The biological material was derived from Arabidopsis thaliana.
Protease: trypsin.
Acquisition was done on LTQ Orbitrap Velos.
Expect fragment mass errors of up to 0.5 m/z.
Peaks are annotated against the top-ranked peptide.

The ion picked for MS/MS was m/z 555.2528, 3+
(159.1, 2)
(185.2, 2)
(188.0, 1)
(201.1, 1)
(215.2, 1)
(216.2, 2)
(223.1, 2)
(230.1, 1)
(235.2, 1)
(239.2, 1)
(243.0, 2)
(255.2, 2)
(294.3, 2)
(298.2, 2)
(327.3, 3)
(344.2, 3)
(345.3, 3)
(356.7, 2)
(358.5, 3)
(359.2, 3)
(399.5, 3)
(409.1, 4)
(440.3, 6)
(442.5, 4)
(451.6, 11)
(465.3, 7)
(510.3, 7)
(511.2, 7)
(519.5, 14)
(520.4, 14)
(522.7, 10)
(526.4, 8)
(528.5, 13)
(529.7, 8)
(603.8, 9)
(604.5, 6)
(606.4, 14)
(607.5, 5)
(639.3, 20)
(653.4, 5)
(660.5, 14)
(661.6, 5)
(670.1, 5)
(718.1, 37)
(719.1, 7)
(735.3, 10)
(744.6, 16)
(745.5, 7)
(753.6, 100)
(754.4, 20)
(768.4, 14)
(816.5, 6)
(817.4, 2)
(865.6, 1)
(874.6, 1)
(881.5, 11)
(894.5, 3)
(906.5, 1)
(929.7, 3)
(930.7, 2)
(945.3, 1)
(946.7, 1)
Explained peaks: y_13++ 753.6, y_12++ 718.1, y_13-H2O++ 744.6, y_11++ 660.5, y_4 519.5, y_5 606.4, y_6 735.3, y_10++ 603.8, b_9++ 465.3, b_8 816.5, b_5-H2O 440.3, y_5 isotope 607.5, b_8++ 409.1, b_4-H2O 327.3, b_9 929.7, b_9 isotope 930.7, b_8 isotope 817.4
Match: SAADLDKDLESYHAE, probability 99%
Bonds covered: 8 of 14
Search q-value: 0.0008